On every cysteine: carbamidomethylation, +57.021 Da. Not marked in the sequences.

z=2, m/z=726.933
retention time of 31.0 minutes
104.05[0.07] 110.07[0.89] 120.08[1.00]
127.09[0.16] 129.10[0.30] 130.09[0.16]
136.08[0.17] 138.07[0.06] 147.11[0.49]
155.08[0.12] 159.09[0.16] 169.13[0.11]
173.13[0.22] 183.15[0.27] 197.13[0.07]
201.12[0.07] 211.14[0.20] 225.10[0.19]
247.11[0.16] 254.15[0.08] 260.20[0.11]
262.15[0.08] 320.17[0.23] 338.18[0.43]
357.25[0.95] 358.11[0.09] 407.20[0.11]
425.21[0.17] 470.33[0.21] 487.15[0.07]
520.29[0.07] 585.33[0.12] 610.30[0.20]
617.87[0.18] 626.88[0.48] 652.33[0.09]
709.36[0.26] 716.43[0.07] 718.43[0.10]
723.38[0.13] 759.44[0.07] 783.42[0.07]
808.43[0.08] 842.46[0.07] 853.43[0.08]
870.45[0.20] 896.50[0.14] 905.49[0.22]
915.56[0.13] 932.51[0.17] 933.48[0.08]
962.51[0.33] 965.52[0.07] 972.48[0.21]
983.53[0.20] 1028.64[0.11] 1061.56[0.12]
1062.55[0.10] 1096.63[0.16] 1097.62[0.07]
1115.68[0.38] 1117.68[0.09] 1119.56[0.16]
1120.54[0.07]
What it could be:
* SLHSLNAFLLPIK (0.99)
PTMs: none; Theoretical neutral mass: 1451.8500 Da; Explained intensity: 66%; Bonds covered: 10 of 12; Source protein: GMP synthase [glutamine-hydrolyzing] (GMPS, P49915); Location: 503-515; Precursor neutral mass: 1451.851 Da; Order taken from the database: S1-L2, N6-A7
Peak annotations:
* 110.07 = imm H
* 120.08 = imm F
* 129.10 = y1-H2O
* 130.09 = y1-NH3
* 147.11 = y1
* 173.13 = a2
* 183.15 = int. LP-CO
* 201.12 = b2
* 211.14 = int. LP
* 225.10 = int. HS
* 260.20 = y2
* 320.17 = b3-H2O
* 338.18 = b3
* 357.25 = y3
* 407.20 = b4-H2O
* 425.21 = b4
* 470.33 = y4
* 520.29 = b5-H2O
* 617.87 = y11-H2O²⁺
* 626.88 = y11²⁺
* 723.38 = b7
* 853.43 = b8-NH3
* 870.45 = b8
* 915.56 = y8
* 965.52 = b9-H2O
* 983.53 = b9
* 1028.64 = y9
* 1096.63 = b10
* 1115.68 = y10

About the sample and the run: Species of origin: Homo sapiens. The sample: run type: fraction series; strain: Hep3B; material: cells; health: hepatocellular carcinoma; method: Q Exactive, data-dependent LC-MS/MS; fraction: fraction 21. Tandem mass spectra were obtained by HCD.